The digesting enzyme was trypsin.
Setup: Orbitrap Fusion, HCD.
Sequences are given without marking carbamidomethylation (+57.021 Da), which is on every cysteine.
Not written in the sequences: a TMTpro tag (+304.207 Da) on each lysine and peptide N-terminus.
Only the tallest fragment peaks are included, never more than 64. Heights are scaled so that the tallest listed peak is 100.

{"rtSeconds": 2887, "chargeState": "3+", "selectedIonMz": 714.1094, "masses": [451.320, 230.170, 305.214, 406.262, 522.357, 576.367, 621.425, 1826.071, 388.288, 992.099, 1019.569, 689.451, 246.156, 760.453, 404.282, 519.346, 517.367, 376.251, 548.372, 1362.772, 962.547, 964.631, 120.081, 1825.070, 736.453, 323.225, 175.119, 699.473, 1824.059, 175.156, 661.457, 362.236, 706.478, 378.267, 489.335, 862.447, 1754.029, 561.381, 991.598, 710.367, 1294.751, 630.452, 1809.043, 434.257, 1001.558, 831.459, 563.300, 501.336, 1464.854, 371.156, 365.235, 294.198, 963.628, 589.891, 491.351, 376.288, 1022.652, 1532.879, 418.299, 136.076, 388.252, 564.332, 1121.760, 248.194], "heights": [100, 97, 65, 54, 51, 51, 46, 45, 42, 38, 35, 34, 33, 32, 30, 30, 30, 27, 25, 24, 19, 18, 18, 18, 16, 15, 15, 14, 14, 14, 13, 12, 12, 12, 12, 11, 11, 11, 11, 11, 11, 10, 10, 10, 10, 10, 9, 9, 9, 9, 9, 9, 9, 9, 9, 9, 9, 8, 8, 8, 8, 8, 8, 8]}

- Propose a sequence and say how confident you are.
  {"TLGIKGPEDVAK": "99%"}

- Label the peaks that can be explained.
  305.214 is cleaved tag; 378.267 is a(1); 406.262 is b(1); 451.320 is y(1); 491.351 is a(2); 501.336 is b(2)-18; 519.346 is b(2); 522.357 is y(2); 548.372 is a(3); 561.381 is b(5)^2; 576.367 is b(3); 589.891 is b(6)^2; 621.425 is y(3); 661.457 is a(4); 689.451 is b(4); 736.453 is y(4); 760.453 is b(9)^2; 962.547 is y(6); 1001.558 is y(7)-18; 1019.569 is y(7); 1121.760 is b(5)

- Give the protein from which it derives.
  Isoleucine--tRNA ligase, cytoplasmic (Iars1, F1LS86), residues 99 to 110.